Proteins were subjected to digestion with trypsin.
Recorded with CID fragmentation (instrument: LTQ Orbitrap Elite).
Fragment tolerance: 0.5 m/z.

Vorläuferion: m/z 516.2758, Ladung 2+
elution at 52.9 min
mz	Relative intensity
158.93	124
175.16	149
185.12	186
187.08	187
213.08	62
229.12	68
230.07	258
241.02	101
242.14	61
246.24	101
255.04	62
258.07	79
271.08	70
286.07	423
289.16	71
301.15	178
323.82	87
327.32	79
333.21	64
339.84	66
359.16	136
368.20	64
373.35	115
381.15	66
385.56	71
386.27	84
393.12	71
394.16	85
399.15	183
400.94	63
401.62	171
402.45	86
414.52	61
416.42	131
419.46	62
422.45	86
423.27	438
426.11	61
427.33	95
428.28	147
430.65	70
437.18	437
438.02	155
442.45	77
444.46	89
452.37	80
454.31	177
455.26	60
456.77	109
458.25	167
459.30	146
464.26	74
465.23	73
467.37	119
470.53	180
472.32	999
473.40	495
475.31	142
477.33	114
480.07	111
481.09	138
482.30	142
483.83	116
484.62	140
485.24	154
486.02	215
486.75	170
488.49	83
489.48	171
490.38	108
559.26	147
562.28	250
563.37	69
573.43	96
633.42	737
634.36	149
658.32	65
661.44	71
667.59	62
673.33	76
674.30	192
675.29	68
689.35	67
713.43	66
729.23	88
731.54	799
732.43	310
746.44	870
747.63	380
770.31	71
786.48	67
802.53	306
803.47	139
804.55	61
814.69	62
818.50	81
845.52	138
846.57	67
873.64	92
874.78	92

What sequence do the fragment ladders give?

Converting the precursor at m/z 516.2758 (2+) to neutral mass gives 1030.537 Da.

y-ion series, C-terminus onward, starting at 19.018 (water plus a proton):
y1 175.16: +156.14 = R
y2 246.24: +71.08 = A
y3 359.16: +112.92 = L/I
y4 458.25: +99.09 = V
y5 559.26: +101.01 = T
y6 674.30: +115.04 = D
y7 731.54: +57.24 = G
y8 802.53: +70.99 = A
y9 873.64: +71.11 = A
The gap from the last y ion to the whole peptide (MH+) is 157.90, which corresponds to a gap that fits A + S, or G + T (order open)

Start at 1.007 (a proton) and follow the b series from the N-terminus:
b2 158.93: +157.92 = a gap that fits A + S, or G + T (order open)
b3 230.07: +71.14 = A
b4 301.15: +71.08 = A
b? 673.33: +372.18 = a mass that would fit W + W
b? 786.48: +113.15 = L/I
Taking water and the last b ion from MH+ leaves 227.05 = a gap that fits A + R, or K/Q + V, or L/I + N (order open)

Together the steps give {157.92}AAGDTVLAR, with each open stretch written as its mass. I and L are not distinguished.

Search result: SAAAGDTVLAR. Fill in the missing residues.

SA accounts for the 157.92 gap (calc. 158.069).
The peptide's calculated mass is 1030.541 Da.

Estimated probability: 99%
Annotated peaks: 158.93 = b2, 175.16 = y1, 229.12 = y2-NH3, 230.07 = b3, 246.24 = y2, 301.15 = b4, 359.16 = y3, 437.18 = y9++, 458.25 = y4, 559.26 = y5, 673.33 = b8, 674.30 = y6, 675.29 = y6 isotope, 713.43 = y7-H2O, 731.54 = y7, 732.43 = y7 isotope, 786.48 = b9, 802.53 = y8, 803.47 = y8 isotope, 873.64 = y9